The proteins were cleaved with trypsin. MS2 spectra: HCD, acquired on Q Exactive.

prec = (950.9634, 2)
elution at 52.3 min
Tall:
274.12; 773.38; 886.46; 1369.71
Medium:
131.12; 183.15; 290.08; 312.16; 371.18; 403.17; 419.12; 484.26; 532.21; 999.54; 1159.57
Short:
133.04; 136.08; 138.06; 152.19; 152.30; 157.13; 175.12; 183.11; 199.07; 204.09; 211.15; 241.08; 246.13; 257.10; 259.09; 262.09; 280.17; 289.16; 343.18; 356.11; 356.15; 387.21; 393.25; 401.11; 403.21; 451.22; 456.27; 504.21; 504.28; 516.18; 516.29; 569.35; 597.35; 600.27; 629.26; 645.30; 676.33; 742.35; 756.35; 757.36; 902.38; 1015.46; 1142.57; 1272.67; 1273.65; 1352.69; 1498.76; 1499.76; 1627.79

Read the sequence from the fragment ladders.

In neutral form, the 2+ precursor at m/z 950.9634 has a mass of 1899.912 Da.

y-ion ladder, read starting at the C-terminus, from H2O plus a proton (19.018):
y1 175.12: +156.10 = R
y? 289.16: +114.04 = tentatively N, or G + G
y? 403.21: +114.05 = N
y? 516.29: +113.08 = L/I
y? 676.33: +160.04 = C(+57.02)
y? 773.38: +97.05 = P
y? 886.46: +113.08 = L/I
y? 999.54: +113.08 = L/I
y? 1159.57: +160.03 = C(+57.02)
y? 1369.71: +210.14 = a gap consistent with L/I + P
y? 1498.76: +129.05 = E
y? 1627.79: +129.03 = E
Taking the last y ion from MH+ leaves 273.13 = a gap consistent with C(+57.02) + L/I, or S + W

The b-ion series, read from the N-terminus, with a start of 1.007 (one proton):
b2 274.12: +273.11 = a gap consistent with C(+57.02) + L/I, or S + W
b3 403.17: +129.05 = E
b4 532.21: +129.04 = E
b5 629.26: +97.05 = P
b6 742.35: +113.09 = L/I
b7 902.38: +160.03 = C(+57.02)
b8 1015.46: +113.08 = L/I

Reading, N- to C-terminus: <273.11>EEPLC[Carbamidomethyl]LLPC[Carbamidomethyl]LN<114.04>R (unresolved stretches are given as masses). Any L could be I.

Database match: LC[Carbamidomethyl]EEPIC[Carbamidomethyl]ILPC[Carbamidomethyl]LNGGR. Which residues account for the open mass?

273.11: LC[Carbamidomethyl], 273.115 by calculation
114.04: GG, 114.043 by calculation
Calculated mass 1899.901 Da; observed 1899.912 Da.

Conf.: 99%
Explained peaks:
133.04 imm. C(cam)
175.12 y1
183.15 PI-CO internal
211.15 PI internal
241.08 EE-H2O internal
246.13 a2
259.09 EE internal
262.09 C[Carbamidomethyl]E-CO internal
274.12 b2
289.16 y3
290.08 C[Carbamidomethyl]E internal
356.15 EEP internal
371.18 PIC[Carbamidomethyl] internal
387.21 IC[Carbamidomethyl]I internal
401.11 C[Carbamidomethyl]EE-H2O internal
403.17 b3
403.21 y4
419.12 C[Carbamidomethyl]EE internal
484.26 PIC[Carbamidomethyl]I internal
504.21 a4
516.18 C[Carbamidomethyl]EEP internal
516.29 y5
532.21 b4
597.35 PIC[Carbamidomethyl]IL internal
629.26 b5
676.33 y6
742.35 b6
756.35 y7-NH3
773.38 y7
886.46 y8
902.38 b7
999.54 y9
1015.46 b8
1159.57 y10
1352.69 y12-NH3
1369.71 y12
1498.76 y13
1499.76 y13 13C
1627.79 y14